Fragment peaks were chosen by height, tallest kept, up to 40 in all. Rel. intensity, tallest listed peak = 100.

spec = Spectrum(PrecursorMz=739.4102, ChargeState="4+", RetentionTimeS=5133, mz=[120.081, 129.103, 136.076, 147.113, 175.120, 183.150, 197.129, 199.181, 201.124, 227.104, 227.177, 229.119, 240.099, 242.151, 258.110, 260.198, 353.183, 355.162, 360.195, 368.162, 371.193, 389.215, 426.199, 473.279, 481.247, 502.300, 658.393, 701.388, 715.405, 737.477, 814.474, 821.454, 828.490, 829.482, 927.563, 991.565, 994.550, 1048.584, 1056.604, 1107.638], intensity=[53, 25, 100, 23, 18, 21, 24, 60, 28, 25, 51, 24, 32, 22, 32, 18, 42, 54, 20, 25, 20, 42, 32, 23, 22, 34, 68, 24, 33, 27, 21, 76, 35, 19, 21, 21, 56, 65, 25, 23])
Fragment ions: 136.08 (imm Y), 821.45 (y(7)), 658.39 (y(6)), 1048.58 (y(10)), 199.18 (a(2)), 355.16 (PEQ internal), 227.18 (b(2)), 353.18 (EIQ-H2O internal), 389.22 (y(3)), 828.49 (b(7)), 502.30 (y(4)), 715.41 (b(6)), 258.11 (EQ internal), 426.20 (QAPE internal), 240.10 (EQ-H2O internal), 201.12 (VE-CO internal), 1056.60 (b(9)), 227.10 (EP internal), 129.10 (y(1)-H2O), 197.13 (PV internal), 701.39 (PVYLVE internal), 229.12 (VE internal), 147.11 (y(1)), 473.28 (PVYL internal), 242.15 (IQ internal), 927.56 (b(8)), 991.57 (y(9)), 371.19 (EIQ internal), 360.20 (PVY internal)
Best hit: LLEPVYLVEIQAPEQALGGIYGVLNQK
Est. probability: 90%
Modified residues: none
Elemental formula: C137H220N32O40
Calculated monoisotopic mass: 2953.6165 Da
Matched intensity: 78%
Backbone bonds with an ion: 12 of 26
Neutral mass: 2953.612 Da
Residues the ladder does not order: E3-Y6, I10-L17, G19-I20, G22-V23, N25-Q26

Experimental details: The proteins had been digested by trypsin. Fragmentation by HCD.